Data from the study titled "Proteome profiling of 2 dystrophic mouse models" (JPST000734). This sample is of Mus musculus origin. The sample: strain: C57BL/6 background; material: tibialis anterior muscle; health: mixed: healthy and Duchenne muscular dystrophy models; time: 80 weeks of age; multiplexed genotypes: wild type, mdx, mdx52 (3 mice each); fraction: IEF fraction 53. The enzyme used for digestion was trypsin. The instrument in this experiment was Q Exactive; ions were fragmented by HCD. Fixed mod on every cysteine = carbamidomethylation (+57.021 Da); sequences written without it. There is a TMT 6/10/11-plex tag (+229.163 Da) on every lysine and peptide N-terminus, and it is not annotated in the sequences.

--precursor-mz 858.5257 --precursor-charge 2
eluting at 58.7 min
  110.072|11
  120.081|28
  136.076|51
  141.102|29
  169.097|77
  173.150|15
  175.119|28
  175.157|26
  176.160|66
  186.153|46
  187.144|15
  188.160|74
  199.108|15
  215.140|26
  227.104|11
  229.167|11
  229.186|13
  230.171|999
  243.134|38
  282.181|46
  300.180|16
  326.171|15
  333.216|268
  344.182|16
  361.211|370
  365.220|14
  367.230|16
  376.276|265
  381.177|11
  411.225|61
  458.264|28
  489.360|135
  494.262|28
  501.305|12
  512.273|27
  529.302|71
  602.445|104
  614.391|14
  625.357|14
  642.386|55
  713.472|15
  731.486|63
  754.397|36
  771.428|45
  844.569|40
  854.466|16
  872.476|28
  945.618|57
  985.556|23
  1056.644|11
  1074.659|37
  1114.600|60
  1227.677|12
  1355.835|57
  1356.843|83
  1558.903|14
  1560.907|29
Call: MPALETLEILK [99%]
Formula: C73[13C]8H140N14[15N]2O21S; Mass error: +3.5 ppm; Intensity explained: 85%; Protein match: Pyruvate dehydrogenase phosphatase regulatory subunit, mitochondrial (Pdpr, Q7TSQ8); Observed mass: 1715.037 Da; Order not fixed by the main ion series: none
Identified fragments:
whole tag 230.171
b1 361.211
a1 333.216
y1 376.276
y2 489.360
y3 602.445
y10+i 1356.843
PA internal 169.097
b3 529.302
y4 731.486
PALE internal 411.225
b8 1114.600
y6 945.618
y10 1355.835
b4 642.386
PAL internal 282.181
b5 771.428
y5 844.569
LE internal 243.134
y7 1074.659
PA-28 internal 141.102
b6 872.476
b2 458.264
PALET internal 512.273
TL internal 215.140
b7 985.556
LET internal 344.182
b6-18 854.466
TL-28 internal 187.144
y4-18 713.472
LET-18 internal 326.171
a4 614.391
PALETL internal 625.357
a3 501.305
b9 1227.677
y7-18 1056.644